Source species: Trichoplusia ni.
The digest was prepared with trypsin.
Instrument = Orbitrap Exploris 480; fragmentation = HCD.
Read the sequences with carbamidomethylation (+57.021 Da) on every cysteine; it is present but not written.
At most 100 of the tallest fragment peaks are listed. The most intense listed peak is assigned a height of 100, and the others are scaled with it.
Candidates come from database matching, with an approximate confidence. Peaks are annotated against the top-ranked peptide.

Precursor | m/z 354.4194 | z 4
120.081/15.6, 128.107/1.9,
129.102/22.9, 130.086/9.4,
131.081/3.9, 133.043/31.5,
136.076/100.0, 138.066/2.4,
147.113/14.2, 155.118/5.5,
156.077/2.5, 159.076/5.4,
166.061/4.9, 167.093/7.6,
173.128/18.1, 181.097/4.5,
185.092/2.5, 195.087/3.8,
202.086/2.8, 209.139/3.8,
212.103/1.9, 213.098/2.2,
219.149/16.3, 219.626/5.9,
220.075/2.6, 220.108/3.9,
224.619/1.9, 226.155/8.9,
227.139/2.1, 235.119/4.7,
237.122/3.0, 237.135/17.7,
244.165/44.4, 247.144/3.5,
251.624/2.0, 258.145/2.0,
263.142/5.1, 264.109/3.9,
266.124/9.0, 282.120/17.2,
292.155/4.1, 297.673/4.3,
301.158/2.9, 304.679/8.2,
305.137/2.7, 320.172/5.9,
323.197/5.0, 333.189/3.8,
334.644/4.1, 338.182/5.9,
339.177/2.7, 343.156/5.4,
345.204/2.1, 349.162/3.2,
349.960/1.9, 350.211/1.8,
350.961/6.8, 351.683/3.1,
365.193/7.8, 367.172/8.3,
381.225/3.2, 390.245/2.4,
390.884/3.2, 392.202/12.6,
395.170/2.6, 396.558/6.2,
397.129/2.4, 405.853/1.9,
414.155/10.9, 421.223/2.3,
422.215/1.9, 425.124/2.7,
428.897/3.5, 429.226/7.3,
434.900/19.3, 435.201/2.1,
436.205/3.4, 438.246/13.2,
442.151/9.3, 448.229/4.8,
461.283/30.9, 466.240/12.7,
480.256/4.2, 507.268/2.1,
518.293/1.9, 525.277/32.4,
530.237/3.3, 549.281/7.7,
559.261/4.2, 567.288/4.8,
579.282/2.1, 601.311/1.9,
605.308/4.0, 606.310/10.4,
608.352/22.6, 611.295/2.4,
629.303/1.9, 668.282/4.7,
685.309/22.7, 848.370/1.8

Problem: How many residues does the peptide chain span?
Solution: It has 12 residues.

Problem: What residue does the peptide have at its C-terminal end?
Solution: Lysine, symbol K.

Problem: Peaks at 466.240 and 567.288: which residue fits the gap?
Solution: The gap amounts to 101.048; the matching residue is threonine (T) at residue mass 101.048.

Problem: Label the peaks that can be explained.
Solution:
- y1-H2O, 129.102
- y1-NH3, 130.086
- immonium C(cam), 133.043
- immonium Y, 136.076
- y1, 147.113
- int. GH-CO, 167.093
- a2, 173.128
- int. GH, 195.087
- int. VH-CO, 209.139
- y4 2+, 219.626
- b4-H2O 2+, 224.619
- y2-H2O, 226.155
- y2-NH3, 227.139
- int. HP, 235.119
- int. VH, 237.135
- y2, 244.165
- y5 2+, 263.142
- int. SGH-H2O, 264.109
- int. HQ, 266.124
- int. SGH, 282.120
- b3-H2O, 320.172
- y6-NH3 2+, 334.644
- b3, 338.182
- y6 2+, 343.156
- int. HQT-H2O, 349.162
- int. VHQ, 365.193
- int. HQT, 367.172
- y3, 381.225
- y4-NH3, 421.223
- y4, 438.246
- int. CSGH, 442.151
- b4-H2O, 448.229
- b4, 466.240
- y5-H2O, 507.268
- y5, 525.277
- y9-H2O 2+, 530.237
- b5-H2O, 549.281
- b5, 567.288
- y6-NH3, 668.282
- y6, 685.309
- y7, 848.370

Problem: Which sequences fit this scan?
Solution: TVHQTYCSGHPK
How sure: 99%

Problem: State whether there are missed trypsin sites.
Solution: No site was missed.